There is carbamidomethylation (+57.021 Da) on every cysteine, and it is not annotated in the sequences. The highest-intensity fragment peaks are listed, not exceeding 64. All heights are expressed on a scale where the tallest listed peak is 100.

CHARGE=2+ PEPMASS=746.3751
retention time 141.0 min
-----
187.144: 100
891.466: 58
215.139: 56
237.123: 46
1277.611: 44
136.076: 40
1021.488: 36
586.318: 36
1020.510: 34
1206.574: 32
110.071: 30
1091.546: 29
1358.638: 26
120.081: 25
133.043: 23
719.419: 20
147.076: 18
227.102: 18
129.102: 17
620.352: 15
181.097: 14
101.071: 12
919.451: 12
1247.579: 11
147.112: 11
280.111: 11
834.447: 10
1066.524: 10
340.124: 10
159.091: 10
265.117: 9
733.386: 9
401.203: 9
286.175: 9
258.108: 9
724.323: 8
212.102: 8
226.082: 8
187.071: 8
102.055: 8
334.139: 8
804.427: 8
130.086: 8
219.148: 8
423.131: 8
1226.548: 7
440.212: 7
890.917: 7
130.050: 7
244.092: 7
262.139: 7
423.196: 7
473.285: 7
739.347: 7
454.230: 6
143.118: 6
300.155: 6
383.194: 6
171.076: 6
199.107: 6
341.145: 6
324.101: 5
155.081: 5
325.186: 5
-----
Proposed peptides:
1) TLADAEGDVFRGLQ (prob. 99%)
Chemical formula: C64H102N18O23 | Theoretical neutral mass: 1490.7365 Da | Precursor mass error: -0.6 ppm | Intensity explained: 50% | Bonds covered: 10 of 13 | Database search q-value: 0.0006 | Observed mass: 1490.736 Da | Stretches of unproven order: T1-L2, R11-L13
Fragment annotation:
| m/z | ion |
|---|---|
| 101.07 | immonium Q |
| 102.06 | immonium E |
| 120.08 | immonium F |
| 130.05 | y1-NH3 |
| 147.08 | y1 |
| 187.07 | int AD |
| 187.14 | a2 |
| 215.14 | b2 |
| 258.11 | int ADA |
| 286.18 | b3 |
| 300.16 | y3-NH3 |
| 383.19 | b4-H2O |
| 401.20 | b4 |
| 454.23 | b5-H2O |
| 473.29 | y4 |
| 620.35 | y5 |
| 719.42 | y6 |
| 834.45 | y7 |
| 891.47 | y8 |
| 1020.51 | y9 |
| 1091.55 | y10 |
| 1206.57 | y11 |
| 1277.61 | y12 |

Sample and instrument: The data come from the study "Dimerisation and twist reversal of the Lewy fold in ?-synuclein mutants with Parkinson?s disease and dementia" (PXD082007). Material from Homo sapiens was analysed. The enzyme used for digestion was trypsin. Fragmentation method: HCD.